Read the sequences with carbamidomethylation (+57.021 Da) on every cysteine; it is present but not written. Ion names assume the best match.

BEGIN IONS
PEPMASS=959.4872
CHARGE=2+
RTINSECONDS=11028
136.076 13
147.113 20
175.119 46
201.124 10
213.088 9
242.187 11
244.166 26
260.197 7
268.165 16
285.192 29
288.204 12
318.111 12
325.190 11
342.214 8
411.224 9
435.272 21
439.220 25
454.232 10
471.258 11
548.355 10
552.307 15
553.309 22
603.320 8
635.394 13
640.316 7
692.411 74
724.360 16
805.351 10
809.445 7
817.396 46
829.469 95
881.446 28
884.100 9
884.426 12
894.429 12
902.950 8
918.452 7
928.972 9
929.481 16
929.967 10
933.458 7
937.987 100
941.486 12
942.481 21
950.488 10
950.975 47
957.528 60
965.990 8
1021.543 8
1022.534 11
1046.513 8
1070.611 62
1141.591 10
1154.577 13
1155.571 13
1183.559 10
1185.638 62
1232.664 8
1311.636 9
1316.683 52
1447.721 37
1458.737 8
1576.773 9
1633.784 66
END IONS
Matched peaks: {"175.119": "y1 +R", "288.204": "y2 +L", "435.272": "y3 +F", "548.355": "y4 +L", "635.394": "y5 +S", "692.411": "y6 +G", "829.469": "y7 +H", "957.528": "y8 +Q", "1070.611": "y9 +L", "1185.638": "y10 +D", "1316.683": "y11 +M", "1447.721": "y12 +M", "724.360": "y12 2+", "1576.773": "y13 +E", "1633.784": "y14 +G", "817.396": "y14 2+", "881.446": "y15 2+ +K", "285.192": "b2 +[Carbamyl]-LK", "342.214": "b3 +G", "471.258": "b4 +E", "268.165": "b2-NH3", "325.190": "b3-NH3", "454.232": "b4-NH3", "950.488": "prec-H2O 2+", "950.975": "prec-NH3 2+", "201.124": "internal SL", "318.111": "internal GEM"}
Plausible peptides:
#1 [Carbamyl]-LKGEMMDLQHGSLFLR, probability 99%
Elemental formula: C83H136N24O24S2
Theoretical neutral mass: 1916.9601 Da
Mass error: -0.1 ppm
Source protein: L-lactate dehydrogenase A chain (LDHA, P00338)
Organism: Homo sapiens
Precursor neutral mass: 1916.960 Da
Order taken from the database: none

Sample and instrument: organism=Homo sapiens. Sample details: material: high-grade serous ovarian tumour tissue; clinical group: high-grade serous ovarian cancer. Peptides were generated by digestion with trypsin. Fragmentation = HCD.